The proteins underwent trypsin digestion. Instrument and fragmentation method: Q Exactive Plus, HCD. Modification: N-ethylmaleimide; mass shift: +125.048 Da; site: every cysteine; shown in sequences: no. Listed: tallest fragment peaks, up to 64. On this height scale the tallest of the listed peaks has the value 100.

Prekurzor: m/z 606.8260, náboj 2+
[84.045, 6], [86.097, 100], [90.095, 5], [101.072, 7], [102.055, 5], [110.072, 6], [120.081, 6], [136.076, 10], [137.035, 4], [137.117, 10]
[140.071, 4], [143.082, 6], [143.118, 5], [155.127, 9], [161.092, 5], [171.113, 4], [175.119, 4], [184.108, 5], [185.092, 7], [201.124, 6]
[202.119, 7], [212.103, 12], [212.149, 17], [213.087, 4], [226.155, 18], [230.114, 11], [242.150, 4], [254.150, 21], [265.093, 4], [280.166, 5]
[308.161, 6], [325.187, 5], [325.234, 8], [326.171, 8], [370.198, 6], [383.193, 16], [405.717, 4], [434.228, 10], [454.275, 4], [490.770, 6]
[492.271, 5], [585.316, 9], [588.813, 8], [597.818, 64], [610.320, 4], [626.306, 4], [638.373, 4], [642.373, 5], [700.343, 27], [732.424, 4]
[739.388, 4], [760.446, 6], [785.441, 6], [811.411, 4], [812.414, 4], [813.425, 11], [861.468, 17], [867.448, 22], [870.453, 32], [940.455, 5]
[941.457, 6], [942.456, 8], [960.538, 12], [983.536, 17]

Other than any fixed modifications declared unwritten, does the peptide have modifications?
Yes. To report: a heavy SILAC label on K11.

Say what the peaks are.
155.127 y1; 212.149 y2; 325.234 y3; 454.275 y4; 585.316 y5; 700.343 y6; 813.425 y7; 870.453 y8; 983.536 y9; 492.271 y9(2+); 230.114 b2; 137.117 y1-18; 212.103 b2-18; 213.087 b2-17; 325.187 b3-18; 326.171 b3-17; 383.193 b4-17; 610.320 b6-18; 101.072 a1; 202.119 a2; 597.818 parent-18(2+); 143.118 internal LG-28; 171.113 internal LG; 84.045 imm. E-18; 86.097 imm. L/I; 102.055 imm. E

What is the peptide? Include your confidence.
- QTLGLDMELGK(+8) | 0.99

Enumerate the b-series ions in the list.
b2.

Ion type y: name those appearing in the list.
y1, y2, y3, y4, y5, y6, y7, y8 and y9.

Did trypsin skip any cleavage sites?
None were missed.